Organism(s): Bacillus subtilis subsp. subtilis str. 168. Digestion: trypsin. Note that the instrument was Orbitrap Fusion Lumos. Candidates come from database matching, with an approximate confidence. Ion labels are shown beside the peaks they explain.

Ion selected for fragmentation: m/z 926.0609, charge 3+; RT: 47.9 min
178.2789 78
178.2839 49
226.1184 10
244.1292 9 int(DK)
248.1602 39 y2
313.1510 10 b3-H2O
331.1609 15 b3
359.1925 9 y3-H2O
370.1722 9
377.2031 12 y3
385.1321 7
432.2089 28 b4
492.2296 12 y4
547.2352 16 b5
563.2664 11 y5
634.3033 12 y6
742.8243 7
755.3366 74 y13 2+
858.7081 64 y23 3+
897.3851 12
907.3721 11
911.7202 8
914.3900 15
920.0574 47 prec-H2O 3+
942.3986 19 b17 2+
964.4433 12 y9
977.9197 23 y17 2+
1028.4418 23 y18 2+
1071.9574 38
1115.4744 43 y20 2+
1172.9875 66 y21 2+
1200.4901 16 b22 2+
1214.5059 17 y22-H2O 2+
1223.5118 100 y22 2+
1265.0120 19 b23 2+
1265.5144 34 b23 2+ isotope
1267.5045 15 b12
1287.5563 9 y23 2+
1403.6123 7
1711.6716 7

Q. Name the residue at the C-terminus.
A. Lysine, i.e. K.

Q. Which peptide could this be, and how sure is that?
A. SDKTDSSTAMQDMREEAMQAADETK [0.99]